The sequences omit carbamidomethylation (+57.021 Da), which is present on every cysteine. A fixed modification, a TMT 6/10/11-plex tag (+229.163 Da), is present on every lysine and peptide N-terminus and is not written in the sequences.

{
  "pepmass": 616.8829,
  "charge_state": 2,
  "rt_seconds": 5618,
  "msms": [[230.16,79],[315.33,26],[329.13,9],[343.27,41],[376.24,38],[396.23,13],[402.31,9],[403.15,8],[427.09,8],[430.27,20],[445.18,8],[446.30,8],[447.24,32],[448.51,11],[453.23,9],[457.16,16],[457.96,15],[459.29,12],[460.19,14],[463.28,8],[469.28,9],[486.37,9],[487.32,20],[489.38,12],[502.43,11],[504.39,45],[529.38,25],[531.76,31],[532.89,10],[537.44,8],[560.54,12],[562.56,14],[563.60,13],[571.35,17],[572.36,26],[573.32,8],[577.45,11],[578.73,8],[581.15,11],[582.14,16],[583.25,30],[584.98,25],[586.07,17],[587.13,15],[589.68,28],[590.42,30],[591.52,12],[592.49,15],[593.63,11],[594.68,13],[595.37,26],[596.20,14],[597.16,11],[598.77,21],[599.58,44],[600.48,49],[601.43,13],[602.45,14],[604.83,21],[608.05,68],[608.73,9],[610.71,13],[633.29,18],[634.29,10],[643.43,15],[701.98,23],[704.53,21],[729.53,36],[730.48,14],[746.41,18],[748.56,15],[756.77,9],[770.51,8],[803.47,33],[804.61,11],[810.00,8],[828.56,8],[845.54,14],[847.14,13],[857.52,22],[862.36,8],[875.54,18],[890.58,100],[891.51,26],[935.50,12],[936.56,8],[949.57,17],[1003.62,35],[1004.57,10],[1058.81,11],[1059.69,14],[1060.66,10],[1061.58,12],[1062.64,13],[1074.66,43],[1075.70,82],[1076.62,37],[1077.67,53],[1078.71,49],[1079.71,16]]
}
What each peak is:
315.33 → a1
343.27 → b1
376.24 → y1
402.31 → a2
430.27 → b2
459.29 → a3
469.28 → b3-H2O
486.37 → y2-H2O
487.32 → b3
504.39 → y2
600.48 → b4
601.43 → b4 iso1
608.05 → precursor-H2O++
633.29 → y3
634.29 → y3 iso1
729.53 → b5
730.48 → b5 iso1
746.41 → y4
803.47 → y5
804.61 → y5 iso1
857.52 → b6
890.58 → y6
891.51 → y6 iso1
Rank 1: LSGLEQK
Reliability: almost certain
Close rivals: none
Chemical formula: C49[13C]8H99N11[15N]2O16
Precursor error: -2.4 ppm
Explained intensity: 31%
Bond coverage: 6 of 6
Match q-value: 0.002
Protein match: Histone-lysine N-methyltransferase 2D (Kmt2d, Q6PDK2)
Location: 4546-4552
Organism: Mus musculus
Precursor neutral mass: 1231.751 Da

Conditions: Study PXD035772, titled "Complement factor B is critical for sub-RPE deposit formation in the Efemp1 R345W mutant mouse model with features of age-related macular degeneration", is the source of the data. Sample organism: Mus musculus. Peptides were produced with trypsin as the protease. Instrument: Orbitrap Fusion Lumos; fragmentation: CID. Fragments were measured at unit resolution, so match them within 0.5 m/z.